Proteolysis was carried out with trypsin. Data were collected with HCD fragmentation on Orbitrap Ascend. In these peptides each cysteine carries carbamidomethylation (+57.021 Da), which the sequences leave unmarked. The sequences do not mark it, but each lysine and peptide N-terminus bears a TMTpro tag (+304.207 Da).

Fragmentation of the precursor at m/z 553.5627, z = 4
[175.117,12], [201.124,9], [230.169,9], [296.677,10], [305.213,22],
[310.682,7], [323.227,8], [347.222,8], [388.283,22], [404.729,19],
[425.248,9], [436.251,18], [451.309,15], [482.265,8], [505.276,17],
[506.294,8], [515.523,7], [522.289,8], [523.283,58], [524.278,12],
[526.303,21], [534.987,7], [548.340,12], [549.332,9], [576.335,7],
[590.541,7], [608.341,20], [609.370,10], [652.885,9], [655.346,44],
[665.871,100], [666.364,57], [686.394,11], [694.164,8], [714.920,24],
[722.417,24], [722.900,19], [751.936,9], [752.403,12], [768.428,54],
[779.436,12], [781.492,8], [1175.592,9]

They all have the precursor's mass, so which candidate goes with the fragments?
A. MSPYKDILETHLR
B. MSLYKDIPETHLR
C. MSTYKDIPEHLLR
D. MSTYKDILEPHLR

The answer is A. The b and y ions that match come to 8 for A, 6 for B, 3 for C and 3 for D.

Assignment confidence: 0.99
Assignments:
| m/z | ion |
|---|---|
| 175.117 | y1+ |
| 305.213 | tag ion |
| 436.251 | b1+ |
| 505.276 | b2-H2O+ |
| 523.283 | b2+ |
| 526.303 | y4+ |
| 655.346 | y5+ |
| 665.871 | b6++ |
| 714.920 | y9++ |
| 768.428 | y6+ |